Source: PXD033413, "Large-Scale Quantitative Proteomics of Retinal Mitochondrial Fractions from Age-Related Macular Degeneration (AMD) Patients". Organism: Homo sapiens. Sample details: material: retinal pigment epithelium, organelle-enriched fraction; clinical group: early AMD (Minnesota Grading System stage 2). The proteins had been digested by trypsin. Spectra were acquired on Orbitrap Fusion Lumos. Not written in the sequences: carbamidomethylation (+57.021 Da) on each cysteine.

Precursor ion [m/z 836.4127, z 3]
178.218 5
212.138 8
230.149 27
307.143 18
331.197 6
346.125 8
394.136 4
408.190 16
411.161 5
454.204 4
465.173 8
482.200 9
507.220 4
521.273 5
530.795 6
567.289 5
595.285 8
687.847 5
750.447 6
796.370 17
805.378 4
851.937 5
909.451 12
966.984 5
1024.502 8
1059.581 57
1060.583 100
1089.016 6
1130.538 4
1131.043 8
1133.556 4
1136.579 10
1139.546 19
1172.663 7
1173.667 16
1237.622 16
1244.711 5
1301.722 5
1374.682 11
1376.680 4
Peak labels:
212.14 b2-H2O
230.15 b2
307.14 y2
331.20 b3
346.13 internal TED
408.19 y3
521.27 y4
567.29 b10++
687.85 y12++
796.37 y7
805.38 b7
851.94 y15++
909.45 y8
966.98 y17++
1024.50 y18++
1089.02 y19++
1130.54 y20-H2O++
1131.04 y20-NH3++
1133.56 b10
1136.58 y10
1139.55 y20++
1237.62 y11
1374.68 y12
Putative IDs:
1. TKTEDMVSQLHTNLLGSMLTCK [very high]
Calculated mass: 2506.2230 Da | Precursor mass error: -2.7 ppm | Cleavages seen: 13 of 21 | Protein: 3-oxoacyl-[acyl-carrier-protein] reductase (CBR4, Q8N4T8) | Protein's organism: Homo sapiens